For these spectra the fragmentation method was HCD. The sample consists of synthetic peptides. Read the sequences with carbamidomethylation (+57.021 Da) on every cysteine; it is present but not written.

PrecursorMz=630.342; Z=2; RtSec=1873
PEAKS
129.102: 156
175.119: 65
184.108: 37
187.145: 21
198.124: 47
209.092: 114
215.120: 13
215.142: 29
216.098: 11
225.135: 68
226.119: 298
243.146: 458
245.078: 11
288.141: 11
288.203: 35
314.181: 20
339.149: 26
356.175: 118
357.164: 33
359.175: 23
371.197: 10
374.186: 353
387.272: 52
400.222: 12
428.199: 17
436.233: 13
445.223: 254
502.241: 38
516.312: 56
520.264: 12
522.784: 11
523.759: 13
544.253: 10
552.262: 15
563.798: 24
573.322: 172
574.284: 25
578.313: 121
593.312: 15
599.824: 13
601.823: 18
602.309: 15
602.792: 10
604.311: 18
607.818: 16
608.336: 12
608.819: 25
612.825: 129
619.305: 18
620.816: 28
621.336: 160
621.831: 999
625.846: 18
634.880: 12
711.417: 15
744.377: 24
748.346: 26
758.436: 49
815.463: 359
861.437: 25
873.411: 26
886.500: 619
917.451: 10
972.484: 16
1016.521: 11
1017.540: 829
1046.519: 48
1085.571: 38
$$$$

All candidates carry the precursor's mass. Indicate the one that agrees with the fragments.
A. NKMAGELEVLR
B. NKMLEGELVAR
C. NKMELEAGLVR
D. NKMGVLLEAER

A, peptide NKMAGELEVLR. Matched b and y fragment ions: 17 for A, 7 for B, 9 for C and 7 for D.

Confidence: 0.99
Peak labels:
y1 +R	175.119
y2 +L	288.203
y3 +V	387.272
y4 +E	516.312
y6 +EL	758.436
y7 +G	815.463
y8 +A	886.500
y9 +M	1017.540
y10 2+ +K	573.322
b2 +NK	243.146
b3 +M	374.186
b4 +A	445.223
b5 +G	502.241
b7 +EL	744.377
b8 +E	873.411
b9 +V	972.484
b10 +L	1085.571
b2-H2O	225.135
b2-NH3	226.119
b3-H2O	356.175
b3-NH3	357.164
b4-NH3	428.199
precursor-H2O 2+	621.336
precursor-NH3 2+	621.831